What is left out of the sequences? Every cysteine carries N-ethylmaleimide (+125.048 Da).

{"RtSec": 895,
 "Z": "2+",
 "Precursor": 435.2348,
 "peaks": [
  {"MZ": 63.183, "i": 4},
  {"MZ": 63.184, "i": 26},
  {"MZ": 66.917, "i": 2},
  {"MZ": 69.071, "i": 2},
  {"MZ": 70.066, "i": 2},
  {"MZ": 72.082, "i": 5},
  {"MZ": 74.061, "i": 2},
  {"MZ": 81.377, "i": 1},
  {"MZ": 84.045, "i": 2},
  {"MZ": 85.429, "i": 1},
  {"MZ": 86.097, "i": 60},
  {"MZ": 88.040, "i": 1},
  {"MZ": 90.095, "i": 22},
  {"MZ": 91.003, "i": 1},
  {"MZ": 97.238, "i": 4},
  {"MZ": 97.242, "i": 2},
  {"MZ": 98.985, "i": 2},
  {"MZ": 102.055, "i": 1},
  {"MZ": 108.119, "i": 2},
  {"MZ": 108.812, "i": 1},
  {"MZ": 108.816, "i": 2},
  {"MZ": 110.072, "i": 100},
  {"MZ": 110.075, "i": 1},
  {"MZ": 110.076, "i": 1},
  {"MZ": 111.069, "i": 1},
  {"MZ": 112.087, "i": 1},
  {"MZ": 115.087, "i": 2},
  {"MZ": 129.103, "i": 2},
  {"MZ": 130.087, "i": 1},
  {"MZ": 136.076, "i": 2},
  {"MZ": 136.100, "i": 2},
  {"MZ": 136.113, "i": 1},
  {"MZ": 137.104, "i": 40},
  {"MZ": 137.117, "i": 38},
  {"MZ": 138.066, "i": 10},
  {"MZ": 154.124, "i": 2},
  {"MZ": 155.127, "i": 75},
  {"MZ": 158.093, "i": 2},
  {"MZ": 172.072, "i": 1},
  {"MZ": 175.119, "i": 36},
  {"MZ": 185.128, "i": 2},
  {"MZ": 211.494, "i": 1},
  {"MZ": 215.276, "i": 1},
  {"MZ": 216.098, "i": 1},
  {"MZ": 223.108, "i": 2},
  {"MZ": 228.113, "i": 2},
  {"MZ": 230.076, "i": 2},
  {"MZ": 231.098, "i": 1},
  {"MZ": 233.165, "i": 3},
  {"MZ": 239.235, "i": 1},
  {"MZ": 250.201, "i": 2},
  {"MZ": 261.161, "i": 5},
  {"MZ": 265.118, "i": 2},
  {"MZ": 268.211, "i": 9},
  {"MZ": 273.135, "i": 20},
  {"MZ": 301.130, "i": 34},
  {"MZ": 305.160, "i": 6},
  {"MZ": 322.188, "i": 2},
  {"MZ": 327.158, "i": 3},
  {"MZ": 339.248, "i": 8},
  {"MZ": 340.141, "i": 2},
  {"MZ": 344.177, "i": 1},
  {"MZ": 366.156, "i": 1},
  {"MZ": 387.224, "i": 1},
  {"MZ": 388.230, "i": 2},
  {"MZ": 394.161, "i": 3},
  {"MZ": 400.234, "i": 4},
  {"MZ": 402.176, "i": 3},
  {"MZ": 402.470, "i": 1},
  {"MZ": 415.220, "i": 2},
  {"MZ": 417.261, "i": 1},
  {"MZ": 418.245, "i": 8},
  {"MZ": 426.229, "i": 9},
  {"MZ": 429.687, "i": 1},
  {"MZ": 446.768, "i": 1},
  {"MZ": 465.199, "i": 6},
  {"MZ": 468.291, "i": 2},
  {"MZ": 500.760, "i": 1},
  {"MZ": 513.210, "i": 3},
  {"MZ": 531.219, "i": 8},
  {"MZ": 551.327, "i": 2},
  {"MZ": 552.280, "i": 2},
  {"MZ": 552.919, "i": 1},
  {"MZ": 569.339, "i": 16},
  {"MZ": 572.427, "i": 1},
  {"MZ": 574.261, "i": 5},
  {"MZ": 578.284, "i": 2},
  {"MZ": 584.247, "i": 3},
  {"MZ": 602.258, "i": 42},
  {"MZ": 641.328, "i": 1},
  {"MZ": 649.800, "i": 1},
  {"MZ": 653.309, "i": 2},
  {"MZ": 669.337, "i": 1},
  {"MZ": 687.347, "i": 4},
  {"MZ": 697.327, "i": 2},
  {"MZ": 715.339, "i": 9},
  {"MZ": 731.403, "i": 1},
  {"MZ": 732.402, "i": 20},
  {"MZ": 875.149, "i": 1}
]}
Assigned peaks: 155.127 is y1, 268.211 is y2, 339.248 is y3, 468.291 is y4, 569.339 is y5, 732.402 is y6, 301.130 is b2, 402.176 is b3, 531.219 is b4, 602.258 is b5, 715.339 is b6, 137.117 is y1-H2O, 250.201 is y2-H2O, 551.327 is y5-H2O, 513.210 is b4-H2O, 584.247 is b5-H2O, 697.327 is b6-H2O, 273.135 is a2, 574.261 is a5, 687.347 is a6, 426.229 is prec-H2O 2+, 185.128 is internal AI, 231.098 is internal TE, 265.118 is internal YT, 394.161 is internal YTE, 415.220 is internal TEAI, 465.199 is internal YTEA, 74.061 is imm T, 84.045 is imm E-H2O, 86.097 is imm L/I, 102.055 is imm E, 110.072 is imm H, 136.076 is imm Y
Match: HYTEAIK(+8.01) [near certain]
Modified residues: a heavy SILAC label on K7; Theoretical neutral mass: 868.4534 Da; Bond coverage: 6 of 6; Taxon: Drosophila melanogaster; Precursor neutral mass: 868.455 Da

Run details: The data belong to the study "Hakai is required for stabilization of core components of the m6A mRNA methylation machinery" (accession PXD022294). Sample origin: Drosophila melanogaster. The sample: strain: S2R+; material: cells; silac mix: Hakai knockdown (heavy) vs lacZ control knockdown (light), forward. Cleaved with trypsin. Mass spectrometer: Q Exactive Plus. Fragmentation method: HCD.